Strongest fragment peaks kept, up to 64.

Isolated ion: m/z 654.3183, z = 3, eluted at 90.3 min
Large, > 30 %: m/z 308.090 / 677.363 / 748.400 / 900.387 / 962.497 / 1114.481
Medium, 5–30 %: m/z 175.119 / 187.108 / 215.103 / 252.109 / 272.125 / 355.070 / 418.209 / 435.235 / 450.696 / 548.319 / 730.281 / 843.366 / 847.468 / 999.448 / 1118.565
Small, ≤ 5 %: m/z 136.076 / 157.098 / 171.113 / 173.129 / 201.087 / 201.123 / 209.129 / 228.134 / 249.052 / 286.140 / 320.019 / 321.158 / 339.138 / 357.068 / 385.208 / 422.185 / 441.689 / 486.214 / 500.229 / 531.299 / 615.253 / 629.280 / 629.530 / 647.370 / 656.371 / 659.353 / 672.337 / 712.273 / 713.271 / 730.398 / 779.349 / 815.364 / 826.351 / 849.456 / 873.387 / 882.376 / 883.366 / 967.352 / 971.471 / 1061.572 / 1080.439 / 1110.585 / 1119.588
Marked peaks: [(175.119, "y1 +R"), (435.235, "y3 +PY"), (548.319, "y4 +L"), (677.363, "y5 +E"), (748.400, "y6 +A"), (847.468, "y7 +V"), (962.497, "y8 +D"), (1061.572, "y9 +V"), (252.109, "b2 +HN"), (339.138, "b3 +S"), (486.214, "b4 +F"), (615.253, "b5 +E"), (730.281, "b6 +D"), (843.366, "b7 +L"), (422.185, "b7++"), (900.387, "b8 +G"), (450.696, "b8++"), (999.448, "b9 +V"), (500.229, "b9++"), (1114.481, "b10 +D"), (321.158, "y2-NH3"), (418.209, "y3-NH3"), (531.299, "y4-NH3"), (659.353, "y5-H2O"), (712.273, "b6-H2O"), (882.376, "b8-H2O"), (883.366, "b8-NH3"), (441.689, "b8-H2O++"), (815.364, "a7"), (157.098, "internal GV"), (171.113, "internal LG"), (187.108, "internal VD-CO"), (201.087, "internal AE"), (215.103, "internal VD"), (272.125, "internal GVD"), (286.140, "internal DLG"), (385.208, "internal DLGV"), (136.076, "Y immonium")]
Likeliest peptide: HNSFEDLGVDVAELPYR
Est. probability: 0.99
Chemical formula: C87H129N23O29
Calculated monoisotopic mass: 1959.9327 Da
Matched intensity: 70%
Measured neutral mass: 1959.933 Da
Order taken from the database: H1-N2, P15-Y16

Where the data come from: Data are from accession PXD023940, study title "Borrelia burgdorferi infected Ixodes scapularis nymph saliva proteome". The peptides result from digestion with trypsin. Recorded on Q Exactive.